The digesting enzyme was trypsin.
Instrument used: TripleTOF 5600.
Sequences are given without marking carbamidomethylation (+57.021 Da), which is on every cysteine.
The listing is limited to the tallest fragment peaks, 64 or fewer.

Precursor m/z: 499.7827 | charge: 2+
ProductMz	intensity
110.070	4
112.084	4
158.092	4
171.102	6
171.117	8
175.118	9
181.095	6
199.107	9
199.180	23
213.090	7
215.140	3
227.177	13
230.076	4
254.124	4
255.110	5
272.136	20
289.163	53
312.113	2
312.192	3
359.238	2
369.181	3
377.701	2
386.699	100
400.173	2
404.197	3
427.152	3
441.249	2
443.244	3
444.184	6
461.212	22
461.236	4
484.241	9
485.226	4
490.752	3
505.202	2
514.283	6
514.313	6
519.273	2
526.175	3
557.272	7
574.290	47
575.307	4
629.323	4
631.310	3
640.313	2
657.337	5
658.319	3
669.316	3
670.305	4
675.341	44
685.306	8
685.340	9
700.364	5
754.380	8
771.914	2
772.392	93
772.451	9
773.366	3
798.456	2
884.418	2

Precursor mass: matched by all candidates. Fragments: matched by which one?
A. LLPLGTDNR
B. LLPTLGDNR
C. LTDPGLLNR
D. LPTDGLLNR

B
In terms of matched b and y ions, the counts are 8 for A, 10 for B, 5 for C and 5 for D.

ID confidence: 99%
Fragment matches: 158.092 -> y1-NH3, 175.118 -> y1, 199.107 -> PT internal, 199.180 -> a2, 215.140 -> TL internal, 227.177 -> b2, 230.076 -> DN internal, 272.136 -> y2-NH3, 289.163 -> y2, 312.192 -> LPT internal, 377.701 -> y7-H2O++, 386.699 -> y7++, 404.197 -> y3, 443.244 -> y8++, 444.184 -> y4-NH3, 461.212 -> y4, 484.241 -> PTLGD internal, 557.272 -> y5-NH3, 574.290 -> y5, 657.337 -> y6-H2O, 658.319 -> y6-NH3, 675.341 -> y6, 754.380 -> y7-H2O, 772.392 -> y7